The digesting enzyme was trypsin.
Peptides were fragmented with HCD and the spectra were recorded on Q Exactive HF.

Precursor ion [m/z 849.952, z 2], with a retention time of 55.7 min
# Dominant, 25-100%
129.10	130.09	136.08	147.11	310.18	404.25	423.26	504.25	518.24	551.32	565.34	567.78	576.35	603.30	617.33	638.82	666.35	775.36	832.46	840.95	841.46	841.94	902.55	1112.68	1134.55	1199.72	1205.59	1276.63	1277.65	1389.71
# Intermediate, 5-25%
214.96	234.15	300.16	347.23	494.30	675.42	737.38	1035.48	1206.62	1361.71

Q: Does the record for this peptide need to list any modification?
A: No modification to report.

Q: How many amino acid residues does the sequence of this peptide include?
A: 15 residues in total.

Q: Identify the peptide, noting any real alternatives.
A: SRSTTQNPYVAALYK 0.90

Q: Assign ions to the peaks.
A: y(1)-H2O = 129.10, y(1)-NH3 = 130.09, imm(Y) = 136.08, y(1) = 147.11, y(2) = 310.18, y(3) = 423.26, y(4) = 494.30, b(9)++ = 518.24, y(5) = 565.34, b(10)++ = 567.78, b(11)++ = 603.30, b(12)++ = 638.82, b(7) = 775.36, precursor-H2O++ = 840.95, b(9) = 1035.48, b(10) = 1134.55, b(11) = 1205.59, b(12) = 1276.63, a(13) = 1361.71, b(13) = 1389.71

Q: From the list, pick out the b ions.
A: b7, b9, b10, b11, b12 and b13.

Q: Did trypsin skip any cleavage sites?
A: Missed after R2; count 1.

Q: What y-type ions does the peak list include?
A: y1, y2, y3, y4 and y5.

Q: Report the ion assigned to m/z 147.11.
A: The peak at m/z 147.11 comes from y(1), that is, the last residue (K), charge 1+.